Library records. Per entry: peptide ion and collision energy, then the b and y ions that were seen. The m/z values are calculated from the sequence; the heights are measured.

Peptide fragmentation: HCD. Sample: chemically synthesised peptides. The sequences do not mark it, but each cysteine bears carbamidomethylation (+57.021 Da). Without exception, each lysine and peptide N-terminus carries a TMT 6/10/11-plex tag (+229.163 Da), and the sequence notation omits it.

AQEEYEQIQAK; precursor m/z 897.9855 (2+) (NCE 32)
575.37[100] (y3+)
1107.52[92] (b7+)
376.28[91] (y1+)
447.31[90] (y2+)
687.35[78] (b4+)
979.46[73] (b6+)
1220.60[69] (b8+)
301.21[58] (b1+)
558.31[55] (b3+)
816.51[52] (y5+)
1348.66[51] (b9+)
688.46[49] (y4+)
850.41[49] (b5+)
1108.62[48] (y7+)
429.27[46] (b2+)
945.56[41] (y6+)
1237.66[37] (y8+)
1419.70[29] (b10+)
1366.71[27] (y9+)
1494.76[27] (y10+)
747.89[1] (y10++)

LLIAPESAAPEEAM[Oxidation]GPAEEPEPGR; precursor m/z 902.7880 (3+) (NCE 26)
1095.66[100] (b9+)
806.35[95] (y15++)
640.46[63] (b4+)
329.19[53] (y3+)
555.29[53] (y5+)
1038.49[32] (y10+)
569.42[21] (b3+)
684.33[21] (y6+)
981.46[21] (y9+)
1024.62[21] (b8+)
1611.70[16] (y15+)
813.37[11] (y7+)
841.87[11] (y16++)
866.55[11] (b6+)
1185.52[11] (y11+)
456.34[5] (b2+)
491.24[5] (y9++)
953.59[5] (b7+)
1256.56[5] (y12+)

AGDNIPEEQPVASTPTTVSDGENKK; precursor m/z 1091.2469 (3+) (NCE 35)
700.38[100] (b5+)
587.30[44] (b4+)
1183.58[44] (b9+)
473.26[31] (b3+)
517.32[28] (y5++)
1033.64[27] (y5+)
1633.92[26] (y11+)
817.46[25] (y11++)
1055.52[24] (b8+)
1235.70[20] (y7+)
926.48[14] (b7+)
847.58[8] (y3+)
376.28[7] (y1+)
1045.08[7] (y16++)
1148.67[7] (y6+)
1334.77[7] (y8+)
733.53[5] (y2+)
867.99[5] (y12++)
911.50[5] (y13++)
1435.82[5] (y9+)
1822.00[5] (y13+)
301.21[4] (b1+)
424.29[4] (y3++)
618.35[4] (y7++)
947.02[4] (y14++)
1379.70[4] (b11+)
1893.03[4] (y14+)
718.41[3] (y9++)
1450.74[3] (b12+)
1536.86[3] (y10+)
1734.96[3] (y12+)
358.23[2] (b2+)
574.84[2] (y6++)
667.89[2] (y8++)
797.44[2] (b6+)
976.62[2] (y4+)
1286.68[2] (y20++)
768.94[1] (y10++)
1280.63[1] (b10+)
1638.82[1] (b14+)

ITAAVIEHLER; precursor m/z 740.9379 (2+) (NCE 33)
343.25[100] (b1+)
1138.62[99] (y10+)
554.30[88] (y4+)
175.12[83] (y1+)
927.57[74] (b7+)
532.82[52] (b8++)
685.44[52] (b5+)
586.38[40] (b4+)
444.30[32] (b2+)
798.53[30] (b6+)
589.36[28] (b9++)
1037.57[28] (y9+)
515.34[27] (b3+)
653.88[27] (b10++)
966.54[23] (y8+)
796.43[21] (y6+)
1306.76[20] (b10+)
895.50[17] (y7+)
683.35[11] (y5+)
1064.63[11] (b8+)
304.16[7] (y2+)
417.25[7] (y3+)
1177.71[6] (b9+)